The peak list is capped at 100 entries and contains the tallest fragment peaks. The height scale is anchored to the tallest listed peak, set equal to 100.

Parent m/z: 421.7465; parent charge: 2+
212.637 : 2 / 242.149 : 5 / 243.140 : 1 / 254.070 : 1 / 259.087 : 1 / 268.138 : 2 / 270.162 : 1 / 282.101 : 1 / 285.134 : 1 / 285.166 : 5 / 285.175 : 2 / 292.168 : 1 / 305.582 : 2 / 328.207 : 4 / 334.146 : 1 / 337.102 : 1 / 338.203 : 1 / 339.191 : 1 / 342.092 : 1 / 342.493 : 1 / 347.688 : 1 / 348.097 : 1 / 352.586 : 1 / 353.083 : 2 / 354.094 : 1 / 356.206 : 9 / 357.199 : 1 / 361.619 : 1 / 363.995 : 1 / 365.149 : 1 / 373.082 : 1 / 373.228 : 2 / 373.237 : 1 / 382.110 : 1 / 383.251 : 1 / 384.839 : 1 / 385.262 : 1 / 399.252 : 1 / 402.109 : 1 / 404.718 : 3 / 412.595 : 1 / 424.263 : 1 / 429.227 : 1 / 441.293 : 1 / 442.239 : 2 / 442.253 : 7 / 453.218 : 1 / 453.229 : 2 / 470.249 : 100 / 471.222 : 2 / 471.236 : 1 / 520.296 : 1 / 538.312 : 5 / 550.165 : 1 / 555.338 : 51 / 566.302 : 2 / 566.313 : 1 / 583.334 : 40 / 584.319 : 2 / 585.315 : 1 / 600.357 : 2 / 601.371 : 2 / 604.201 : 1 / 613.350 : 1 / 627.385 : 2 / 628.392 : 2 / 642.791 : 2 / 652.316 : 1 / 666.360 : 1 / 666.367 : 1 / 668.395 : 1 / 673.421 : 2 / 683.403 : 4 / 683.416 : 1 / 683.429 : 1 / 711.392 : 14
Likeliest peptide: RGAANLQL
Confidence: 0.95
Error: +1.7 ppm | Matched intensity: 71% | Cleavages seen: 5 of 7 | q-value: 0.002 | Protein match: DDB1- and CUL4-associated factor 11 (Dcaf11, Q91VU6) | Location: 61-68 | Species: Mus musculus
Explained peaks:
b5: 470.249
a6: 555.338
b6: 583.334
b7: 711.392
b4: 356.206
a5: 442.253
y2-H2O: 242.149
b3: 285.166
b3-NH3: 268.138
b6-NH3: 566.302
b5-NH3: 453.218
b6++: 292.168
b7-NH3++: 347.688

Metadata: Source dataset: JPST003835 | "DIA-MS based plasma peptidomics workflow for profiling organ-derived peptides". Material from Mus musculus was analysed. The peptides were analyzed without enzymatic digestion. The spectra were recorded on timsTOF HT.